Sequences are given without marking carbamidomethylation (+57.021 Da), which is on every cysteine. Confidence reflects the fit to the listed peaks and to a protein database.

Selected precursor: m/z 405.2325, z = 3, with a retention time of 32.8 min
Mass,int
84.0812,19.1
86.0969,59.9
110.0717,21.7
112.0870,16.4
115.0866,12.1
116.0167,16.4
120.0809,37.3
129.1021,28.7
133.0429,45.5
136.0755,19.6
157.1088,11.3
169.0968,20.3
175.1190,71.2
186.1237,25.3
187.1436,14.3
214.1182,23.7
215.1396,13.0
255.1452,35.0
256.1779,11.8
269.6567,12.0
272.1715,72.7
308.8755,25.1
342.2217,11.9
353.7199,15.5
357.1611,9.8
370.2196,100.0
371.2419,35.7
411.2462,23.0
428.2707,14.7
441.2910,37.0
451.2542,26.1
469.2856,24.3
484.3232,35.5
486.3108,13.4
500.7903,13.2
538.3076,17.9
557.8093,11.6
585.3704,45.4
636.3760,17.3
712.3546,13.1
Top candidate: RVNVCTLVPR
Posterior probability: 99%
Lower-ranked matches: none
Error: -0.4 ppm
Intensity explained: 69%
Bonds covered: 8 of 9
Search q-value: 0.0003
Precursor neutral mass: 1212.676 Da
Peaks accounted for: 86.0969 imm(L/I); 112.0870 imm(R-NH3); 120.0809 b2-NH3++; 133.0429 imm(C(cam)); 157.1088 y1-H2O+; 175.1190 y1+; 186.1237 y3++; 187.1436 int(TL-CO); 214.1182 int(VN); 215.1396 int(TL); 255.1452 y2-NH3+; 256.1779 b2+; 272.1715 y2+; 342.2217 a3+; 370.2196 b3+; 371.2419 y3+; 441.2910 a4+; 469.2856 b4+; 484.3232 y4+; 585.3704 y5+; 712.3546 b6-H2O+

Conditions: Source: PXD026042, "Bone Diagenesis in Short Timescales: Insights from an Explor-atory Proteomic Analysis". The biological material was derived from Rattus rattus. Sample conditions: material: limb bone; extract: acid-insoluble guanidine hydrochloride extract. Proteins were subjected to digestion with trypsin. Tandem mass spectra were obtained on Q Exactive HF.